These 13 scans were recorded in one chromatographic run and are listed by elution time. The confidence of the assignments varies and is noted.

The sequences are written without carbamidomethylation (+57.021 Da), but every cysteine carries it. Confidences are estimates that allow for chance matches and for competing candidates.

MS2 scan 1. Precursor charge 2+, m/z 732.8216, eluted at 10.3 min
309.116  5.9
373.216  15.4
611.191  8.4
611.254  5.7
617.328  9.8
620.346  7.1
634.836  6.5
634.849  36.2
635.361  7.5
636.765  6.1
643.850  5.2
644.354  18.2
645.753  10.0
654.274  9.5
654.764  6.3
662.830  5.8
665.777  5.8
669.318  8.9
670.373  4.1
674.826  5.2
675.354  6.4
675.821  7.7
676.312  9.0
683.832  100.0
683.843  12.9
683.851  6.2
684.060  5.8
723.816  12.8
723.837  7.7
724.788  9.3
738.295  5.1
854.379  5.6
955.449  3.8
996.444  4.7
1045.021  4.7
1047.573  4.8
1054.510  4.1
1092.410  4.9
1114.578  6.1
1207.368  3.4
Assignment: RS[+79.9663]SLSSRGT[+79.9663]PTR
ID confidence: 20%
Runners-up: RSSLS[+79.9663]SRGT[+79.9663]PTR, 20%; RSS[+79.9663]LSSRGT[+79.9663]PTR, 15%; RSSLSS[+79.9663]RGT[+79.9663]PTR, 15%
Positional isomers that this scan does not fully resolve.
Annotated peaks for the leading candidate: y3 (373.216), b5 (611.254), b11²⁺ (645.753), y11²⁺ (654.764), p-H3PO4²⁺ (683.832), p-H2O²⁺ (723.816), b7 (854.379), y9 (1054.510), b9 (1092.410)

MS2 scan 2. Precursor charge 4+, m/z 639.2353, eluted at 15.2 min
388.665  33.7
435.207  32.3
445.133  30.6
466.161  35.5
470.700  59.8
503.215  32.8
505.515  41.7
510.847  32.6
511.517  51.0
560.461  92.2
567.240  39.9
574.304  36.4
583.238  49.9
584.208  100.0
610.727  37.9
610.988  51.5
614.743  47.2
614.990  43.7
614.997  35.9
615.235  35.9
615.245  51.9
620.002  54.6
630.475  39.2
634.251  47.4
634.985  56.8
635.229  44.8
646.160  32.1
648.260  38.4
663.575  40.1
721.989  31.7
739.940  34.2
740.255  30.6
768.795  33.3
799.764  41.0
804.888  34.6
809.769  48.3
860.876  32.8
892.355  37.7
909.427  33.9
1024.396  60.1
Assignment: NSDRSEDGYHSDGDY[+79.9663]GEHDYR
ID confidence: 25%
Runners-up: NSDRSEDGYHS[+79.9663]DGDYGEHDYR, 15%; NSDRSEDGYHSDGDYGEHDY[+79.9663]R, 15%
Positional isomers that this scan does not fully resolve.
Annotated peaks for the leading candidate: y6²⁺ (388.665), y3-H2O (435.207), y12³⁺ (510.847), y14³⁺ (584.208), y20⁴⁺ (610.727), p-H3PO4⁴⁺ (614.743), p-H3PO4⁴⁺ isotope (614.990), p-H3PO4⁴⁺ isotope (614.997), p-H3PO4⁴⁺ 2nd isotope (615.245), p-NH3⁴⁺ (634.985), b9 (1024.396)

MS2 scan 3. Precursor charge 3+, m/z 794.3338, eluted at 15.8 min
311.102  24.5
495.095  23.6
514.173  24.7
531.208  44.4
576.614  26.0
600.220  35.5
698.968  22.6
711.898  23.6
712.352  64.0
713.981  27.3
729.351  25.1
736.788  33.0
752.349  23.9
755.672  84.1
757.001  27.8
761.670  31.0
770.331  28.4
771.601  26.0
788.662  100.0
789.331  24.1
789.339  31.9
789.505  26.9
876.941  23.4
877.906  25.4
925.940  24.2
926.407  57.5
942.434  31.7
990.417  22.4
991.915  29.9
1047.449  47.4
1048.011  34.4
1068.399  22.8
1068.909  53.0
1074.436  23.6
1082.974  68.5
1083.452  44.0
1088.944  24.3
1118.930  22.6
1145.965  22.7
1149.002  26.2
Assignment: TDANESSSS[+79.9663]PEIRDQHADDVK
ID confidence: 35%
Runners-up: TDANESS[+79.9663]SSPEIRDQHADDVK, 20%; TDANESSS[+79.9663]SPEIRDQHADDVK, 20%; TDANES[+79.9663]SSSPEIRDQHADDVK, 15%
Positional isomers that this scan does not fully resolve.
Organism: Homo sapiens
Annotated peaks for the leading candidate: b5-NH3 (514.173), b5 (531.208), b6-H2O (600.220), p-H3PO4³⁺ (761.670), p-NH3³⁺ (788.662), y17²⁺ (990.417), y18²⁺ (1047.449), b19²⁺ (1068.399), b19²⁺ isotope (1068.909), y19-NH3²⁺ (1074.436), y19²⁺ (1082.974)

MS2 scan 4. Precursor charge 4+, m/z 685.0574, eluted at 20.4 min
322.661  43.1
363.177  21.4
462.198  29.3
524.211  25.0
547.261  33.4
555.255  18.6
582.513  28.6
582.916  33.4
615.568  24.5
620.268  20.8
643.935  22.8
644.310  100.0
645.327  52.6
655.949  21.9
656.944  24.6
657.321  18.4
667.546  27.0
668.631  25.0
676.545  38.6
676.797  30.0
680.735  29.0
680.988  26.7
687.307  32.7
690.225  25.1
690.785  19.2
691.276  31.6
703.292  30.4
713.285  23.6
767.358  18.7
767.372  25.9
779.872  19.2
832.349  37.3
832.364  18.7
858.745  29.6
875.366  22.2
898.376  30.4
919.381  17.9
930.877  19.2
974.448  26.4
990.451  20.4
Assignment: RKSEDGT[+79.9663]PAEDGTPAATGGSQPPSMGR
ID confidence: 30%
Runners-up: RKSEDGTPAEDGT[+79.9663]PAATGGSQPPSMGR, 15%; RKS[+79.9663]EDGTPAEDGTPAATGGSQPPSMGR, 15%
Positional isomers that this scan does not fully resolve.
Annotated peaks for the leading candidate: y6²⁺ (322.661), y3 (363.177), y5 (547.261), y6 (644.310), b20³⁺ (655.949), y14²⁺ (657.321), b16²⁺ (832.349), b19-H2O²⁺ (930.877)

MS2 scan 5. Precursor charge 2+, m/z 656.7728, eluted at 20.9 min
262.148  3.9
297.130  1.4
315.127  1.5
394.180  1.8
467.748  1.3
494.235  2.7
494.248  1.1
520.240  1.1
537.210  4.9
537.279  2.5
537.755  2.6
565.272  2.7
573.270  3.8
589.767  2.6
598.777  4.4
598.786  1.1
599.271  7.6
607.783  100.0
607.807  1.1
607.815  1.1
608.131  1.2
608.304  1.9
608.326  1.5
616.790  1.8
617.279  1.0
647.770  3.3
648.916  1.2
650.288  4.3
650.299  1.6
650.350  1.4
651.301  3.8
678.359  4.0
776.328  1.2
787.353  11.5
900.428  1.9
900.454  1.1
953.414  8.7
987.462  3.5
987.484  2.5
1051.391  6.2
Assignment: Y[+79.9663]VPPHLS[+79.9663]PDK
ID confidence: 85%
Runners-up: n/a
Mods: phosphorylation on Y1 and phosphorylation on S7
Calculated monoisotopic mass: 1311.5302 Da
Intensity explained: 60%
Organism: Homo sapiens
Annotated peaks: b6²⁺ (394.180), b4 (537.210), p-H3PO4²⁺ (607.783), p-H2O²⁺ (647.770), y6-H3PO4 (678.359), y6 (776.328), b6 (787.353)

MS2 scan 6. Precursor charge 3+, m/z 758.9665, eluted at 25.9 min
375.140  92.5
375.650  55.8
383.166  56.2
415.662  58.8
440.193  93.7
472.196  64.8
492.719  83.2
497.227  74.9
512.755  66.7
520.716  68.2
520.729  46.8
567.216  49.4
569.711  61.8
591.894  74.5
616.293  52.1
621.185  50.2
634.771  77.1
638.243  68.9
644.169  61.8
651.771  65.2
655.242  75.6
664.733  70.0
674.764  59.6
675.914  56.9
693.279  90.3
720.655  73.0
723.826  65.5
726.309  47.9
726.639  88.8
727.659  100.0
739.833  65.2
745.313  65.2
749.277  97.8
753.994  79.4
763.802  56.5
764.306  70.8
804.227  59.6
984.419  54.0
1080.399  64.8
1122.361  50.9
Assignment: KNDM[+15.9949]DEPPPLDY[+79.9663]GSGEDDGK
ID confidence: 90%
Runners-up: n/a
Mods: oxidation on M4 and phosphorylation on Y12
Calculated monoisotopic mass: 2273.8672 Da
Intensity explained: 26%
Organism: Homo sapiens
Annotated peaks: b6²⁺ (375.140), b8²⁺ (472.196), b9²⁺ (520.716), b11²⁺ (634.771), p-H3PO4³⁺ (726.309), p-H3PO4³⁺ isotope (726.639), b6 (749.277), y14²⁺ (763.802), y8 (764.306), y10 (1122.361)

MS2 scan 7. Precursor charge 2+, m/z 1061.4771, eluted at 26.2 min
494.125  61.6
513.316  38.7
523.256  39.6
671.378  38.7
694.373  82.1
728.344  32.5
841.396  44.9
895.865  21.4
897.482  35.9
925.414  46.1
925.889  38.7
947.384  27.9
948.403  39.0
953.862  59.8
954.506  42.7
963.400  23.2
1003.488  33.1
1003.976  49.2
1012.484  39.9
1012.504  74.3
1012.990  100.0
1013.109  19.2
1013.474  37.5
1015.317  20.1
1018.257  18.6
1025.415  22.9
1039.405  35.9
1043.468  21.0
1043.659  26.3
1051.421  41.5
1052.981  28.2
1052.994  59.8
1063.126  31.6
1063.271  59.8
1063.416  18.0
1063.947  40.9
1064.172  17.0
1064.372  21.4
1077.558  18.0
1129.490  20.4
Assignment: ASAGHVAVS[+79.9663]SPT[+79.9663]PETGPLQR
ID confidence: 35%
Runners-up: ASAGHVAVSS[+79.9663]PT[+79.9663]PETGPLQR, 30%; ASAGHVAVS[+79.9663]S[+79.9663]PTPETGPLQR, 20%
Positional isomers that this scan does not fully resolve.
Organism: Homo sapiens
Annotated peaks for the leading candidate: y4 (513.316), b6 (523.256), y6 (671.378), y8 (897.482), b19-H3PO4²⁺ (925.414), b10 (947.384), p-H3PO4²⁺ (1012.484), y10-H3PO4 (1077.558)

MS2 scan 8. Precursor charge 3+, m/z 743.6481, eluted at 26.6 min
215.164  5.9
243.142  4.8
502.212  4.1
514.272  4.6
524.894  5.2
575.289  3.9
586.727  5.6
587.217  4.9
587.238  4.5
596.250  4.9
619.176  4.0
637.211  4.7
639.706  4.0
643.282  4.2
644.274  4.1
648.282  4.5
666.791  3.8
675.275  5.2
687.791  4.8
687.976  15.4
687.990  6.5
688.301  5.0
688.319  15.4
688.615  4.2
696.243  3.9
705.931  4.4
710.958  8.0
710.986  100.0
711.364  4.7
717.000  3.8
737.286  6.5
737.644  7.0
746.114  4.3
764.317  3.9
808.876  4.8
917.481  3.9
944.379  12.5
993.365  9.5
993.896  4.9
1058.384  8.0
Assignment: S[+79.9663]PPRPSPGSLHYS[+79.9663]DEDVTK
ID confidence: 15%
Runners-up: S[+79.9663]PPRPSPGSLHYSDEDVT[+79.9663]K, 10%; SPPRPS[+79.9663]PGSLHYS[+79.9663]DEDVTK, 10%; S[+79.9663]PPRPSPGSLHY[+79.9663]SDEDVTK, 5%
Positional isomers that this scan does not fully resolve.
Annotated peaks for the leading candidate: y9²⁺ (587.217), y18³⁺ (687.976), y6-H2O (688.319), p-H3PO4³⁺ (710.986), p-H2O³⁺ (737.644), y13²⁺ (764.317)

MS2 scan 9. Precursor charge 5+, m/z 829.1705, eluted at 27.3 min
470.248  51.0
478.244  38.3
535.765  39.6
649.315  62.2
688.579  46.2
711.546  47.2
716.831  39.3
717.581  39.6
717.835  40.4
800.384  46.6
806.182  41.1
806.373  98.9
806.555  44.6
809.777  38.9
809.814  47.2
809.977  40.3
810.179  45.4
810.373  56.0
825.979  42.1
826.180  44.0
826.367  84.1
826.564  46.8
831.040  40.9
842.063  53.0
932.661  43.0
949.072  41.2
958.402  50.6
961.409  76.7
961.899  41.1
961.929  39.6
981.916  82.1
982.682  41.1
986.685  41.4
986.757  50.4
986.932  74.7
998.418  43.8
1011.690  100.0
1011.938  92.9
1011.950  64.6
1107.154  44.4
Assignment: VTVS[+79.9663]SDHEEVDNPEEKPEEEKEEVIDDQENLAHSR
ID confidence: 25%
Runners-up: VTVSS[+79.9663]DHEEVDNPEEKPEEEKEEVIDDQENLAHSR, 25%; VT[+79.9663]VSSDHEEVDNPEEKPEEEKEEVIDDQENLAHSR, 10%
Positional isomers that this scan does not fully resolve.
Annotated peaks for the leading candidate: y4 (470.248), y11²⁺ (649.315), b14²⁺ (809.814), y21³⁺ (842.063), b24³⁺ (949.072), b25³⁺ (986.757), b17²⁺ (986.932)

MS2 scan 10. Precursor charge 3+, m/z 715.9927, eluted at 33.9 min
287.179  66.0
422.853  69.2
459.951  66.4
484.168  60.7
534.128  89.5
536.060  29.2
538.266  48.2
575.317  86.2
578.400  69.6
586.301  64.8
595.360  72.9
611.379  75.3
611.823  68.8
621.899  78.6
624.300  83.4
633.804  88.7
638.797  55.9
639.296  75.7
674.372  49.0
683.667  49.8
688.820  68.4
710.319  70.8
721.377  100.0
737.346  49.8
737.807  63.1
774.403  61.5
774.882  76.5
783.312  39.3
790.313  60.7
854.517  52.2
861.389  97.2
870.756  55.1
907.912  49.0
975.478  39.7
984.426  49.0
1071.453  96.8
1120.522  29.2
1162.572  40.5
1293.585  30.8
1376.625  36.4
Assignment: S[+79.9663]KATPGAPALTSMT[+79.9663]PTAVER
ID confidence: 50%
Runners-up: SKAT[+79.9663]PGAPALTSMT[+79.9663]PTAVER, 25%
Positional isomers that this scan does not fully resolve.
Annotated peaks for the leading candidate: b11²⁺ (538.266), y5 (575.317), b13-NH3²⁺ (638.797), b13-NH3²⁺ isotope (639.296), b14-H3PO4²⁺ (688.820), p-NH3³⁺ (710.319), b15-H3PO4²⁺ (737.346), b14²⁺ (737.807), b9 (861.389), y8 (984.426), y9 (1071.453), b13 (1293.585), b14-H3PO4 (1376.625)

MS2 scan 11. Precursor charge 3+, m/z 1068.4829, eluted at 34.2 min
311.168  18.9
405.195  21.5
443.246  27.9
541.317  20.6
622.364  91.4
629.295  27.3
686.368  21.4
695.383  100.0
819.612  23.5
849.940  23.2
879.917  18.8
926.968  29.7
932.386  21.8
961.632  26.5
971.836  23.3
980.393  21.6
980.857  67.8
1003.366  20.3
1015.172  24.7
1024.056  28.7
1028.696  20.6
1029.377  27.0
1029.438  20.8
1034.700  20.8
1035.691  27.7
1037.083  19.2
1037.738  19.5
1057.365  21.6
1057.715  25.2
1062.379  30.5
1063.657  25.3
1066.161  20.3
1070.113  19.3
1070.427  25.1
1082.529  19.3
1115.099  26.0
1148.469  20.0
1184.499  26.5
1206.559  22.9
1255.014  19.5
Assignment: AEPAS[+79.9663]PDS[+79.9663]PKGSSETETEPPVALAPGPAPTR
ID confidence: 20%
Runners-up: AEPAS[+79.9663]PDSPKGSS[+79.9663]ETETEPPVALAPGPAPTR, 5%; AEPAS[+79.9663]PDSPKGS[+79.9663]SETETEPPVALAPGPAPTR, 5%
Positional isomers that this scan does not fully resolve.
Annotated peaks for the leading candidate: y5 (541.317), y13²⁺ (622.364), y7 (695.383), b18-H2O²⁺ (971.836), b19-H3PO4²⁺ (980.393), b18²⁺ (980.857), b19²⁺ (1029.377), b24²⁺ (1255.014)

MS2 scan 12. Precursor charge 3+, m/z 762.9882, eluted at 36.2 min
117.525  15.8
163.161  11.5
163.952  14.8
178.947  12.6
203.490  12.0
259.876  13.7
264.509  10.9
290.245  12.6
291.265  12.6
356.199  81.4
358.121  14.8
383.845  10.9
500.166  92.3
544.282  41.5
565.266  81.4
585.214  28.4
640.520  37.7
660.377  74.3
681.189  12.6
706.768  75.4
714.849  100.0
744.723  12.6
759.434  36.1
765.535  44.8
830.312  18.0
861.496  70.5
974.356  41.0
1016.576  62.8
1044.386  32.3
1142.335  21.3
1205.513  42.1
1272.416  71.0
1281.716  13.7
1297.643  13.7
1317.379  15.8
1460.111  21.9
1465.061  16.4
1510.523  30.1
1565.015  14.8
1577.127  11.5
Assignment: GDS[+79.9663]EEASGAEEEVGTVAAAATAGK
ID confidence: 45%
Runners-up: GDSEEAS[+79.9663]GAEEEVGTVAAAATAGK, 15%
Positional isomers that this scan does not fully resolve.
Annotated peaks for the leading candidate: b5-H3PO4 (500.166), y8 (660.377), y9 (759.434), y12 (1016.576), b11-H3PO4 (1044.386), b11 (1142.335), b15-H2O (1510.523)

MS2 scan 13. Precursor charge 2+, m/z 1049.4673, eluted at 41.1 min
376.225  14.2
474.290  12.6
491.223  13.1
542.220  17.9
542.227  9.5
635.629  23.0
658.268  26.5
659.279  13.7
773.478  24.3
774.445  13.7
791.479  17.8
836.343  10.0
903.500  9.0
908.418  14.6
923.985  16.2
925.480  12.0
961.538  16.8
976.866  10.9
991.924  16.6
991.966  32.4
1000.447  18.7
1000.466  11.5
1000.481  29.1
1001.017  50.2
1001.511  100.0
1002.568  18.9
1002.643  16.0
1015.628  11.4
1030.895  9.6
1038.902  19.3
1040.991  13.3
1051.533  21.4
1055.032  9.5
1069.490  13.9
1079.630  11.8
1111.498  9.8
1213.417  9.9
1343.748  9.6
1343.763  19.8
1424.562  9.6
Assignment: S[+79.9663]QESQEADEQLVAEVVEK
ID confidence: 45%
Runners-up: SQES[+79.9663]QEADEQLVAEVVEK, 15%
Positional isomers that this scan does not fully resolve.
Annotated peaks for the leading candidate: y4 (474.290), b5-H3PO4 (542.220), p-H3PO4²⁺ (1000.481), b12 (1424.562)

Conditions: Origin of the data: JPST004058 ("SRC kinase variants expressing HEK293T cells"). Organism of origin: Homo sapiens. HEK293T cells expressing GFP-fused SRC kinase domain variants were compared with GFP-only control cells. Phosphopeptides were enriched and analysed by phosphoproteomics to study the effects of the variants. Recorded for this sample: strain: HEK293T; material: cell lysate; extract: TiO2 phosphopeptide enrichment; genotype: GFP only (control). The sample was digested using trypsin.